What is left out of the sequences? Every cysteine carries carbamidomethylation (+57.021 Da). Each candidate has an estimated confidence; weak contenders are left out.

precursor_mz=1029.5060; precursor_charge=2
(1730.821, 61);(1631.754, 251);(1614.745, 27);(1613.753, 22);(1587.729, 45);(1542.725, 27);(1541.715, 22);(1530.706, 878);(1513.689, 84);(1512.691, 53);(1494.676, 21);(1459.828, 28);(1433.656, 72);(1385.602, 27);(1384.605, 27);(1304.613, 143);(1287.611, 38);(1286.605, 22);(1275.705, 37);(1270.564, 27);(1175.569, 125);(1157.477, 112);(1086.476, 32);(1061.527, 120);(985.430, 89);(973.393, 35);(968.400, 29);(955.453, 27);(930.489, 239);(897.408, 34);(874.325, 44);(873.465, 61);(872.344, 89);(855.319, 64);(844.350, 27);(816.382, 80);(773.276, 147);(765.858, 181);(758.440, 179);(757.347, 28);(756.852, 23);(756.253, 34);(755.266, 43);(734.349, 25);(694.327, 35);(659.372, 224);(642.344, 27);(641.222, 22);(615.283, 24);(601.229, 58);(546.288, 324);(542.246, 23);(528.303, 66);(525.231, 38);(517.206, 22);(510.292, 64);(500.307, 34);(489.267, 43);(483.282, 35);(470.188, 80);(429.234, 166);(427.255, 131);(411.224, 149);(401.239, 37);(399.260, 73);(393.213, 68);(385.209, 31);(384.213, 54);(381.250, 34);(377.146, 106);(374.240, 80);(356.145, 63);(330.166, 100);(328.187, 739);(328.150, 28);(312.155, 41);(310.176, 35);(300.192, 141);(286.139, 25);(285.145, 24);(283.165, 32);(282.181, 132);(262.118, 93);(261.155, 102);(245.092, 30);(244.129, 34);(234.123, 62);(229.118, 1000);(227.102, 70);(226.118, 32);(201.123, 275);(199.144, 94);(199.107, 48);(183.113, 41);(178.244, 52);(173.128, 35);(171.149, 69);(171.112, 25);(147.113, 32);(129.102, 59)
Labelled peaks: [(229.118, "b2+"), (1530.706, "y14+"), (328.187, "b3+"), (546.288, "y5+"), (201.123, "a2+"), (1631.754, "y15+"), (930.489, "y9+"), (659.372, "y6+"), (765.858, "y14++"), (758.440, "y7+"), (429.234, "EVVT internal"), (1304.613, "y12+"), (300.192, "a3+"), (427.255, "b4+"), (1175.569, "y11+"), (1061.527, "y10+"), (261.155, "y2+"), (199.144, "VV internal"), (1513.689, "y14-NH3+"), (374.240, "y3+"), (816.382, "y15++"), (470.188, "PEEN internal"), (399.260, "a4+"), (1433.656, "y13+"), (227.102, "PE internal"), (171.149, "VV-CO internal"), (528.303, "b5+"), (510.292, "b5-H2O+"), (356.145, "PEE internal"), (1730.821, "y16+"), (873.465, "y8+"), (129.102, "y1-H2O+"), (601.229, "PEENM internal"), (1512.691, "y14-H2O+"), (199.107, "TP internal"), (489.267, "y4+"), (310.176, "b3-H2O+"), (244.129, "y2-NH3+"), (500.307, "a5+"), (147.113, "y1+"), (385.209, "GDVI internal"), (328.150, "TPE internal"), (757.347, "y14-NH3++"), (642.344, "y6-NH3+"), (1614.745, "y15-H2O+ M+1"), (286.139, "IGD internal"), (171.112, "IG internal"), (756.852, "y14-H2O++"), (1613.753, "y15-H2O+"), (1286.605, "y12-H2O+")]
Peptide matches:
#1 VEVVTPEENMGDVIGDLNK | almost certain
Elemental formula: C87H144N22O33S | Calculated mass: 2056.9987 Da | Precursor error: -0.6 ppm | Cleavages seen: 17 of 18 | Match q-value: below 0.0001 | Source protein: Elongation factor G (fusA, A0A0S3UJJ2) | Protein's organism: Prevotella intermedia | Neutral mass: 2056.997 Da
Looks chimeric with: NFDVPTDLDYLHITTNNTIYGTEYHK, 3+, precursor 1028.82. Ions: b2+ 262.118, b3+ 377.146, y6+ 734.349, y7+ 897.408, y13+ 1541.715

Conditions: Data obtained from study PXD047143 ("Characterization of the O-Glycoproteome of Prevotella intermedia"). Source organism: Prevotella intermedia ATCC 25611 = DSM 20706. Sample details: strain: ATCC 25611. Protease used: trypsin. Mass spectrometer used: Orbitrap Fusion Lumos.